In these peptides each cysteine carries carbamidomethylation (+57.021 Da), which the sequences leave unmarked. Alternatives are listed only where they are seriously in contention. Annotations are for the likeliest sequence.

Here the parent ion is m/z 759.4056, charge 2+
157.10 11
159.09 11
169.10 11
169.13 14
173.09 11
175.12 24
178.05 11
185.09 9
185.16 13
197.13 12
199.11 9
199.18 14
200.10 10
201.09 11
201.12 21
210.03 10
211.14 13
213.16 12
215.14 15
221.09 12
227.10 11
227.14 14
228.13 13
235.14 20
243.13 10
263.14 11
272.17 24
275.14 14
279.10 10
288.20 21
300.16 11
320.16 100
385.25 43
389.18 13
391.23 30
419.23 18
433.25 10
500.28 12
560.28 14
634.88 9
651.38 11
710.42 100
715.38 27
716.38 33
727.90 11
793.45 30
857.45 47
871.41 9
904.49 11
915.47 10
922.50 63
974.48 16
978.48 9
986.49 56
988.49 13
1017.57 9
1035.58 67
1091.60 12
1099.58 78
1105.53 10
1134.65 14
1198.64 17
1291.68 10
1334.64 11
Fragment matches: 175.12 = y1 +R; 272.17 = y2 +P; 385.25 = y3 +L; 500.28 = y4 +D; 710.42 = y6 +PL; 857.45 = y7 +M(ox); 986.49 = y8 +E; 1099.58 = y9 +L; 1198.64 = y10 +V; 157.10 = b2 +VG; 320.16 = b3 +Y; 419.23 = b4 +V; 793.45 = y7-CH4SO; 922.50 = y8-CH4SO; 1035.58 = y9-CH4SO; 1134.65 = y10-CH4SO; 391.23 = a4; 433.25 = int. GYVL
Match: VGYVLEM(ox)PLDLPR
Chance of being right: 99%
Modifications: oxidation on M7
Chemical formula: C69H112N16O20S
Theoretical neutral mass: 1516.7960 Da
Precursor mass error: +0.5 ppm
Observed mass: 1516.797 Da

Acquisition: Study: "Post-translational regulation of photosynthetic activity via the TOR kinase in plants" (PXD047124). The sample comes from Nicotiana benthamiana. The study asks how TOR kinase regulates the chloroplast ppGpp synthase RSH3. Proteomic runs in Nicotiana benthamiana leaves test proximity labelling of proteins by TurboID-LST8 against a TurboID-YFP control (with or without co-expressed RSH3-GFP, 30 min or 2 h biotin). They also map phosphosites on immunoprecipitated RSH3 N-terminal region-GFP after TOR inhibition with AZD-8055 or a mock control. Proteolysis was carried out with trypsin. These are HCD spectra acquired on Q Exactive.